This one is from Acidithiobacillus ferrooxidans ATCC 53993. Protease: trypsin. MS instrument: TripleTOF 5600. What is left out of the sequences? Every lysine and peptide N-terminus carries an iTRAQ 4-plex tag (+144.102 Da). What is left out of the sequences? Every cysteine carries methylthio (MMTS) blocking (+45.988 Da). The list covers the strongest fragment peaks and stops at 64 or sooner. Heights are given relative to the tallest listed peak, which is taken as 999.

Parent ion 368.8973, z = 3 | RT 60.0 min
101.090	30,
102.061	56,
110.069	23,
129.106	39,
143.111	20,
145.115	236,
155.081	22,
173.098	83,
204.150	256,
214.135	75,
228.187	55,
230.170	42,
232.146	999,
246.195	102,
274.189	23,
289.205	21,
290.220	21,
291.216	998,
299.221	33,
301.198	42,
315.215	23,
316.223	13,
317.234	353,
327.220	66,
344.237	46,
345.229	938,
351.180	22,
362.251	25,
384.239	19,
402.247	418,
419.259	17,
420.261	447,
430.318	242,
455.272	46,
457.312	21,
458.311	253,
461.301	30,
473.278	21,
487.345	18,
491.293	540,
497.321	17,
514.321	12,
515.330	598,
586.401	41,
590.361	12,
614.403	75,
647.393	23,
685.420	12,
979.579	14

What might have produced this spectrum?
- SLIGVAEK, 0.99

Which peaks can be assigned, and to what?
b1 at 232.146, y1 at 291.216, b2 at 345.229, b4 at 515.330, y3 at 491.293, y2 at 420.261, y2-H2O at 402.247, a2 at 317.234, a1 at 204.150, b3 at 458.311, a3 at 430.318, b5 at 614.403, b2-H2O at 327.220, y5 at 647.393, y1-NH3 at 274.189, y3-H2O at 473.278, b4-H2O at 497.321, y4 at 590.361

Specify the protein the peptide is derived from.
Large ribosomal subunit protein uL30 (rpmD, B5ELZ7), residues 12 to 19.